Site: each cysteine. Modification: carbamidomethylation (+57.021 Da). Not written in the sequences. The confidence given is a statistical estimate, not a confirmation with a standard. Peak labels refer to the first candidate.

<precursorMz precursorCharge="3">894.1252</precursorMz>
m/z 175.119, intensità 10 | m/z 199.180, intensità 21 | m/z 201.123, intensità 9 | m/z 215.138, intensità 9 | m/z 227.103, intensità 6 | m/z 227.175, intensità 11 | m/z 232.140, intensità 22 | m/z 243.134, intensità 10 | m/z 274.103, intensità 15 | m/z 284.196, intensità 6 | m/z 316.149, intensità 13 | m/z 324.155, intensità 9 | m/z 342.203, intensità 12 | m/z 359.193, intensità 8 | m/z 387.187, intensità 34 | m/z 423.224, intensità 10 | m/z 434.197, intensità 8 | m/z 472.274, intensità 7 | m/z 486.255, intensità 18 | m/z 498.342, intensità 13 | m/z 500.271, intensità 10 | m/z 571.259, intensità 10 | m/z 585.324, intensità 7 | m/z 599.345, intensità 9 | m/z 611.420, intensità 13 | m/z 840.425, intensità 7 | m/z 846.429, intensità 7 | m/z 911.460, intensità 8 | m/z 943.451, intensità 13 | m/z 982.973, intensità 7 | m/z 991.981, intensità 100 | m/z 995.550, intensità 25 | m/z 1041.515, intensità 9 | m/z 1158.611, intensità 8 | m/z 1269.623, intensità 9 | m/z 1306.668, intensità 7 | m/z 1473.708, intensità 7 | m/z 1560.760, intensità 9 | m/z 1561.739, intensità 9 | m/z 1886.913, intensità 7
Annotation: 175.119 = y1 +R, 232.140 = y2 +G, 434.197 = y4 +SD, 571.259 = y5 +H, 840.425 = y8 +GVL, 911.460 = y9 +A, 1269.623 = y12 +TQE, 1473.708 = y14 +GF, 943.451 = y18++, 991.981 = y19++ +P, 1041.515 = y20++ +V, 201.123 = b2 +LS, 316.149 = b3 +D, 387.187 = b4 +A, 500.271 = b5 +I, 599.345 = b6 +V, 982.973 = y19-H2O++, 359.193 = a4, 472.274 = a5, 227.103 = int. PE, 274.103 = int. SDA, 284.196 = int. AIV, 324.155 = int. PPE, 423.224 = int. VPPE
Candidate: LSDAIVVPPEVSGFTQEAGVLHSDGR
Estimated probability: 0.99
Alternatives: none in contention
Chemical formula: C117H186N32O40; Calculated mass: 2679.3504 Da; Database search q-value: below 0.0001; Observed mass: 2679.354 Da; Stretches of unproven order: L1-S2, P9-S12, G13-F14, T15-E17, G19-L21, S23-D24

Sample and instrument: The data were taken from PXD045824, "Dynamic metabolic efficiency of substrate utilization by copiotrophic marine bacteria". Species in the dataset: Alteromonas macleodii and Ruegeria pomeroyi DSS-3. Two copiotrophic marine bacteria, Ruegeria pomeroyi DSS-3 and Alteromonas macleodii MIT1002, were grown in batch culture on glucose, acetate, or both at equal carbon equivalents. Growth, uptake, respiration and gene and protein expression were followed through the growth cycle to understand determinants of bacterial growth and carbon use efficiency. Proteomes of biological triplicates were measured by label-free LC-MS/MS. Conditions of this sample: strain: DSS-3; material: cells; medium: acetate. Digestion protease: trypsin. The experiment used Orbitrap Fusion as its mass spectrometer.